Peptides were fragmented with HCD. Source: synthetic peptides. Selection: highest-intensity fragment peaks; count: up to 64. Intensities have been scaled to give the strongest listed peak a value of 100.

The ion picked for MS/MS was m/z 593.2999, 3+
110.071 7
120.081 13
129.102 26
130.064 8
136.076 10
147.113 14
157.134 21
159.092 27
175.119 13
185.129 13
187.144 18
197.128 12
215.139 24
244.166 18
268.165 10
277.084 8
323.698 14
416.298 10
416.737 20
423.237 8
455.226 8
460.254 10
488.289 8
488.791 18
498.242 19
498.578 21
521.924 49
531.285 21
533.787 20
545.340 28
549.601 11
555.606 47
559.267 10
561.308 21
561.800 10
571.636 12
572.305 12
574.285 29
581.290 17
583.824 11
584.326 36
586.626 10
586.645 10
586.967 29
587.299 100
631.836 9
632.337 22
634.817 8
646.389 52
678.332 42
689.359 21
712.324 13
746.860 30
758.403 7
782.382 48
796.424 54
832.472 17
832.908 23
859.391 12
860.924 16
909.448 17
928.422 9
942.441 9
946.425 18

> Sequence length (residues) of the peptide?
Peptide length = 15 residues.

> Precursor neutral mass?
The m/z less the proton mass (1.00728), all multiplied by 3, is 1776.878 Da.

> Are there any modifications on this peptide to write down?
No reportable modification.

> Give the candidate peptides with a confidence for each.
ITAHSSDFSWTELKR
Certainty: 0.99

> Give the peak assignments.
{"587.30": "precursor-H2O^3", "646.39": "y5", "521.92": "y13^3", "782.38": "y13^2", "555.61": "y14^3", "678.33": "y11^2", "746.86": "y12^2", "545.34": "y4", "159.09": "Imm-W", "215.14": "b2", "832.91": "y14^2", "498.58": "y12^3 iso1", "533.79": "y8^2", "416.74": "y6^2", "498.24": "y12^3", "187.14": "a2", "946.43": "b9", "832.47": "y6", "323.70": "y5^2", "120.08": "Imm-F", "175.12": "y1", "712.32": "b7", "197.13": "b2-H2O", "859.39": "b8", "268.17": "b3-H2O", "416.30": "y3", "460.25": "y7^2", "928.42": "b9-H2O", "423.24": "b4", "634.82": "y10^2", "110.07": "Imm-H"}